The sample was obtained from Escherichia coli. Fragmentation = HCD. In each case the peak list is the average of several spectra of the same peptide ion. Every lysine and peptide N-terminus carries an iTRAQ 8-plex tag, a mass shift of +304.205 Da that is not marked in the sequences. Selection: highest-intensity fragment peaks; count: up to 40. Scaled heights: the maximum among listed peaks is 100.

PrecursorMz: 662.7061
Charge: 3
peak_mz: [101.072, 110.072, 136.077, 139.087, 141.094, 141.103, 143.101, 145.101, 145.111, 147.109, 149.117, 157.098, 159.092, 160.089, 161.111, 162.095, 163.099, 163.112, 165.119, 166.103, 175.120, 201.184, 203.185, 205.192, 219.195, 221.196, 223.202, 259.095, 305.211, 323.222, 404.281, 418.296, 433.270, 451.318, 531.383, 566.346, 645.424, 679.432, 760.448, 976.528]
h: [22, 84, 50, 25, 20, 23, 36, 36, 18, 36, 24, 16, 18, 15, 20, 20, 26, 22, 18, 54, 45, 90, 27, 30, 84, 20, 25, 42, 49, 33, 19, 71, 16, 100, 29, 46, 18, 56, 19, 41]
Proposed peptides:
- LLNDTDM(ox)AIIDK, probability 99%
Formula: C72[13C]14H148N20[15N]2O28S; Theoretical neutral mass: 1985.0965 Da; Taxon: Escherichia coli; Residues whose order the peaks leave open: T5-D6, M7-I9
Interpreted peaks:
mz,ion
305.21,whole tag
418.30,b1+
451.32,y1+
531.38,b2+
566.35,y2+
645.42,b3+
679.43,y3+
760.45,b4+
976.53,b6+